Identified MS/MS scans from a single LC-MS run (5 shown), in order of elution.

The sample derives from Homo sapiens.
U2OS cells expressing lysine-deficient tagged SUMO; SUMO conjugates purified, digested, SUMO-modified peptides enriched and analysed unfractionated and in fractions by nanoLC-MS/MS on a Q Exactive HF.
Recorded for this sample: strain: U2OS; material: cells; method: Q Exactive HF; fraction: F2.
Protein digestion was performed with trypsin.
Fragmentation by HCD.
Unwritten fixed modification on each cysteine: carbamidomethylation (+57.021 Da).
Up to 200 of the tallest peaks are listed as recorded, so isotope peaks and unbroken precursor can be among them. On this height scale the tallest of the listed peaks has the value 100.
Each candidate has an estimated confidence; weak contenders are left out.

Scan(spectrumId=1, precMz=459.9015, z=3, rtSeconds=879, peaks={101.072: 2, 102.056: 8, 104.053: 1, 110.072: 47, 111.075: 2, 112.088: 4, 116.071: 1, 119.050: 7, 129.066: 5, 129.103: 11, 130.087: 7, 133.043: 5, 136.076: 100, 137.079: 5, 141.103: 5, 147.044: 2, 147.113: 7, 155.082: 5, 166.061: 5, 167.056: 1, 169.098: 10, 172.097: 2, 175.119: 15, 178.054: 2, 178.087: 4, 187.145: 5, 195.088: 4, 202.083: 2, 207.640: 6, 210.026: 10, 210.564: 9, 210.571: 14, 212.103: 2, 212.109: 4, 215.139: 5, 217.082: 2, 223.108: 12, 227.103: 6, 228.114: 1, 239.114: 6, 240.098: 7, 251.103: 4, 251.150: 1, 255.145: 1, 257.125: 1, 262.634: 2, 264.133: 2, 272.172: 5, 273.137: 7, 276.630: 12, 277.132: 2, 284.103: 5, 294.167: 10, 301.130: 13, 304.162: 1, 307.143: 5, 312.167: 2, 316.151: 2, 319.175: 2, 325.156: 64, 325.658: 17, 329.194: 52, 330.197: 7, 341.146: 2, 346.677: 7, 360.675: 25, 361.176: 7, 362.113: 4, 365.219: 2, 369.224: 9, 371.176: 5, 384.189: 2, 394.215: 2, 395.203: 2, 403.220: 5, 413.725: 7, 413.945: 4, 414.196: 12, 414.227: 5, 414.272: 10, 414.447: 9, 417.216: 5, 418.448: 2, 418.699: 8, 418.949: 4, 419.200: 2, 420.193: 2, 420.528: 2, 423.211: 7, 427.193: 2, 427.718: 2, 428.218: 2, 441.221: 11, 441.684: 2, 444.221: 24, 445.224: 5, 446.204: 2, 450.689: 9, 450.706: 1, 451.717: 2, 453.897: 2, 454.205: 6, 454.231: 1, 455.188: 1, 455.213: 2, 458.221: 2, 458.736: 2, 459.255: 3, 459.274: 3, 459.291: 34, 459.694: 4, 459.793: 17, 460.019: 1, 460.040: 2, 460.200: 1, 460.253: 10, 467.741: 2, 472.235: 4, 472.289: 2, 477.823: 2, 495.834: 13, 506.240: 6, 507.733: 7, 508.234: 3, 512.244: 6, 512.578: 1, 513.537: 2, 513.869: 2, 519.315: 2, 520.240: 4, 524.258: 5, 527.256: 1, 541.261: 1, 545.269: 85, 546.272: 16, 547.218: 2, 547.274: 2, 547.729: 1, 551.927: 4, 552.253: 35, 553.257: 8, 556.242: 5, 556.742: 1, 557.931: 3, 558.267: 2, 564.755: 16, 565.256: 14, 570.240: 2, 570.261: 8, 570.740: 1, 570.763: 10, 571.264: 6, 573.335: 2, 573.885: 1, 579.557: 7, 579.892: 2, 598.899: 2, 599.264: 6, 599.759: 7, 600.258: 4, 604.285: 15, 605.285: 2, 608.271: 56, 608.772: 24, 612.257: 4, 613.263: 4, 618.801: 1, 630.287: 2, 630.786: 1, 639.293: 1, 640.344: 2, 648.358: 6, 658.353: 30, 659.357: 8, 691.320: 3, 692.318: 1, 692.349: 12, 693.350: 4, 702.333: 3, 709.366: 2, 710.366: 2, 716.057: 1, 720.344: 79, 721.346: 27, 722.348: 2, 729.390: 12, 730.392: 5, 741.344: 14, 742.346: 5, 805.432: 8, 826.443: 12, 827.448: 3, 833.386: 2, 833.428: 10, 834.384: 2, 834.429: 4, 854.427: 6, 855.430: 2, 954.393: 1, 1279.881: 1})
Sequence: RHEEPAITN[Deamidated]GPR, probability 99%
Peak annotations:
  175.119 y_1
  272.172 y_2
  329.194 y_3
  444.221 y_4
  545.269 y_5
  273.137 y_5²⁺
  658.353 y_6
  729.390 y_7
  826.443 y_8
  413.725 y_8²⁺
  294.167 b_2
  423.211 b_3
  212.109 b_3²⁺
  552.253 b_4
  276.630 b_4²⁺
  325.156 b_5²⁺
  720.344 b_6
  360.675 b_6²⁺
  833.428 b_7
  417.216 b_7²⁺
  467.741 b_8²⁺
  255.145 y_2-NH3
  312.167 y_3-NH3
  427.193 y_4-NH3
  527.256 y_5-H2O
  264.133 y_5-H2O²⁺
  640.344 y_6-H2O
  316.151 b_5-H2O²⁺
  702.333 b_6-H2O
  524.258 a_4
  692.349 a_6
  805.432 a_7
  453.897 p-H2O³⁺
  141.103 internal-PA-CO
  155.082 internal-GP
  169.098 internal-PA
  187.145 internal-IT-CO
  215.139 internal-IT
  217.082 internal-TN[Deamidated]
  227.103 internal-EP
  102.056 immonium E
  110.072 immonium H
  112.088 immonium R-NH3
  111.075 immonium H+i
  277.132 b_4²⁺+i
  325.658 b_5²⁺+i
  330.197 y_3+i
  361.176 b_6²⁺+i
  414.227 y_8²⁺+i
  445.224 y_4+i
  454.231 p-H2O³⁺+i
  546.272 y_5+i
  547.274 y_5+2i
  553.257 b_4+i
  659.357 y_6+i
  693.350 a_6+i
  721.346 b_6+i
  722.348 b_6+2i
  730.392 y_7+i
  827.448 y_8+i
  834.429 b_7+i

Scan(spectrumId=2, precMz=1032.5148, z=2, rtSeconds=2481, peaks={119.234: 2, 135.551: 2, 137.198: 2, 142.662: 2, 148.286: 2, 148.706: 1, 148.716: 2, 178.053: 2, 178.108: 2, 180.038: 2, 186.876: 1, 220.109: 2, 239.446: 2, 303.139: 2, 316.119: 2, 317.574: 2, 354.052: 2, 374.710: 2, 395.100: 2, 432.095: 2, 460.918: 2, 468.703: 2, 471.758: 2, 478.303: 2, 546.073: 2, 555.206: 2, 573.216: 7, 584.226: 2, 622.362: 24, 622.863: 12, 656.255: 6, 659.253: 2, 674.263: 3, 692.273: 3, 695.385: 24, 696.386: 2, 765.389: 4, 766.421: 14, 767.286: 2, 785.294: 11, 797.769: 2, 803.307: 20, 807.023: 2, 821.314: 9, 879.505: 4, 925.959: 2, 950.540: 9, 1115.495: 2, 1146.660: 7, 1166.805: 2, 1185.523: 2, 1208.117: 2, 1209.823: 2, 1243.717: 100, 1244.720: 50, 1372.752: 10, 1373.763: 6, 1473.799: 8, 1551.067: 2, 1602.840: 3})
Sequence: GSSETETEPPVALAPGPAPTR, probability 90%
Peak annotations:
  695.385 y_7
  766.421 y_8
  879.505 y_9
  950.540 y_10
  1146.660 y_12
  1243.717 y_13
  622.362 y_13²⁺
  1372.752 y_14
  1473.799 y_15
  1602.840 y_16
  692.273 b_7
  821.314 b_8
  1185.523 b_12
  573.216 b_6-H2O
  674.263 b_7-H2O
  803.307 b_8-H2O
  478.303 internal-PPVAL
  622.863 y_13²⁺+i
  696.386 y_7+i
  1244.720 y_13+i
  1373.763 y_14+i

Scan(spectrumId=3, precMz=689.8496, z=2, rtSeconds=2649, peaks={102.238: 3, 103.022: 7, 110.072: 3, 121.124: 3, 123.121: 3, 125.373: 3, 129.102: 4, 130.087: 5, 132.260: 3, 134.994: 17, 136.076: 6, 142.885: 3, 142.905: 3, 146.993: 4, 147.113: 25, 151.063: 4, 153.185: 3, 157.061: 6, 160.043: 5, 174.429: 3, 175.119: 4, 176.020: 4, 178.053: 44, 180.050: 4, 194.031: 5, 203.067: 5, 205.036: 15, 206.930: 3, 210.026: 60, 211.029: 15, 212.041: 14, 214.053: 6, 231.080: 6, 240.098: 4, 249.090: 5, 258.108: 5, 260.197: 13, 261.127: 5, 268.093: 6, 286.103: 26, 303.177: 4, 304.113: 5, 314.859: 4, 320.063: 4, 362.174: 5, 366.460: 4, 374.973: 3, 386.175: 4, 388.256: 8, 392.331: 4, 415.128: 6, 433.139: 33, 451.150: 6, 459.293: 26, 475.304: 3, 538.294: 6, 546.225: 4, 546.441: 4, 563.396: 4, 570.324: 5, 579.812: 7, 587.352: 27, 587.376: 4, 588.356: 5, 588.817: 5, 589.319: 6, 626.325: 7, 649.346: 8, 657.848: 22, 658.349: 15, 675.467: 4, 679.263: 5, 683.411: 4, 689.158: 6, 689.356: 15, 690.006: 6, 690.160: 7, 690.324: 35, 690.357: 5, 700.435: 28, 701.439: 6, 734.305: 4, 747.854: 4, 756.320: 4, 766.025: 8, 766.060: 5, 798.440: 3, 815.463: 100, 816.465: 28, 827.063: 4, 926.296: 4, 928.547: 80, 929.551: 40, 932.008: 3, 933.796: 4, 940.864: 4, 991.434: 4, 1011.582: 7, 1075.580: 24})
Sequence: DSTM[Oxidation]LDLQAQLK, probability 99%
Peak annotations:
  147.113 y_1
  260.197 y_2
  388.256 y_3
  459.293 y_4
  587.352 y_5
  700.435 y_6
  815.463 y_7
  928.547 y_8
  1075.580 y_9
  538.294 y_9²⁺
  588.817 y_10²⁺
  203.067 b_2
  304.113 b_3
  451.150 b_4
  679.263 b_6
  991.434 b_9
  129.102 y_1-H2O
  130.087 y_1-NH3
  570.324 y_5-NH3
  683.411 y_6-NH3
  798.440 y_7-NH3
  1011.582 y_9-CH4SO
  579.812 y_10-H2O²⁺
  286.103 b_3-H2O
  433.139 b_4-H2O
  546.225 b_5-H2O
  657.848 p-CH4SO²⁺
  231.080 internal-TM[Oxidation]-H2O
  249.090 internal-TM[Oxidation]
  261.127 internal-M[Oxidation]L
  362.174 internal-TM[Oxidation]L
  588.356 y_5+i
  589.319 y_10²⁺+i
  658.349 p-CH4SO²⁺+i
  701.439 y_6+i
  816.465 y_7+i
  929.551 y_8+i

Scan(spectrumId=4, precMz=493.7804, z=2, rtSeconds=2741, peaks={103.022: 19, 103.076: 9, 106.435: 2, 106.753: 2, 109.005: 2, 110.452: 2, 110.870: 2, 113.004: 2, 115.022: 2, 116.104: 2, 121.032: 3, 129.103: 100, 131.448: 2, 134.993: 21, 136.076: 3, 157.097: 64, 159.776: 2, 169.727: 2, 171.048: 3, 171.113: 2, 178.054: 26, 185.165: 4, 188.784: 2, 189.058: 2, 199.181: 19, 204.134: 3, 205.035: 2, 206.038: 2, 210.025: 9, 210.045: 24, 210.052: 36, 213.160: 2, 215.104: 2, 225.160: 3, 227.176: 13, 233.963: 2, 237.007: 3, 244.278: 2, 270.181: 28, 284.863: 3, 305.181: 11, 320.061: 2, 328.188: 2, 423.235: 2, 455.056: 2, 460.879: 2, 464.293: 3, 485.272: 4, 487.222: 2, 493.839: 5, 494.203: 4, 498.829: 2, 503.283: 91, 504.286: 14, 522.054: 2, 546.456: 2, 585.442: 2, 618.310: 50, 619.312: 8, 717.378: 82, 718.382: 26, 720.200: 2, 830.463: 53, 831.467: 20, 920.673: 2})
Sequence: [Carbamyl]-IIVDPTTGK, probability 99%
Peak annotations:
  204.134 y_2
  305.181 y_3
  503.283 y_5
  618.310 y_6
  717.378 y_7
  830.463 y_8
  157.097 b_1
  270.181 b_2
  129.103 a_1
  185.165 internal-IV-CO
  213.160 internal-IV
  215.104 internal-VD
  328.188 internal-IVD
  504.286 y_5+i
  619.312 y_6+i
  718.382 y_7+i
  831.467 y_8+i

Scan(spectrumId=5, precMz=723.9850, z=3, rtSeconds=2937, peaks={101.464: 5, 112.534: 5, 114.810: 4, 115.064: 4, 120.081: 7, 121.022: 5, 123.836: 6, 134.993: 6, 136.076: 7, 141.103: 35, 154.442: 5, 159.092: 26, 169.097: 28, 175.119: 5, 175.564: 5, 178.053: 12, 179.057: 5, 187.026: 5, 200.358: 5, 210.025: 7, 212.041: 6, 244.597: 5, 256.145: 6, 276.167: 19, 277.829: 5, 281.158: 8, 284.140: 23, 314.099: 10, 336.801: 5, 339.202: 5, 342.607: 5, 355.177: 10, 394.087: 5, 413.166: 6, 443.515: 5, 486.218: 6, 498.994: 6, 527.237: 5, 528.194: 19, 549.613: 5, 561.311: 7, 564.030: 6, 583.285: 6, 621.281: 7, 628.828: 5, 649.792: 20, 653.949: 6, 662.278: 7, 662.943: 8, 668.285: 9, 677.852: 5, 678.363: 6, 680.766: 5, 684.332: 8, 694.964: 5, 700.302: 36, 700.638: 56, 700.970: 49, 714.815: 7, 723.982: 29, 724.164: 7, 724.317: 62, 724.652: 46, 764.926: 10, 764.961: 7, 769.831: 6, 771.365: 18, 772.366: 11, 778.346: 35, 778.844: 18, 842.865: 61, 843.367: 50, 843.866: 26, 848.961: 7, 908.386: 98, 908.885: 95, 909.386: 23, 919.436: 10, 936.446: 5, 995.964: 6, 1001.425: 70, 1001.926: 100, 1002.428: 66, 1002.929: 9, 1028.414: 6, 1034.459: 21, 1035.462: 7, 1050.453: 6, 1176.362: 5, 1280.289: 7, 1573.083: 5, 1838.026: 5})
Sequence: APWMEQEGSEYWDRETR, probability 99%
Peak annotations:
  175.119 y_1
  276.167 y_2
  561.311 y_4
  281.158 y_4²⁺
  621.281 y_9²⁺
  649.792 y_10²⁺
  778.346 y_12²⁺
  842.865 y_13²⁺
  908.386 y_14²⁺
  1001.425 y_15²⁺
  700.302 y_16³⁺
  169.097 b_2
  355.177 b_3
  486.218 b_4
  769.831 y_12-NH3²⁺
  141.103 a_2
  723.982 p³⁺
  256.145 internal-PW-CO
  284.140 internal-PW
  136.076 immonium Y
  159.092 immonium W
  700.638 y_16³⁺+i
  700.970 y_16³⁺+2i
  724.317 p³⁺+i
  724.652 p³⁺+2i
  778.844 y_12²⁺+i
  843.367 y_13²⁺+i
  843.866 y_13²⁺+2i
  908.885 y_14²⁺+i
  909.386 y_14²⁺+2i
  1001.926 y_15²⁺+i
  1002.428 y_15²⁺+2i
  1002.929 y_15²⁺+3i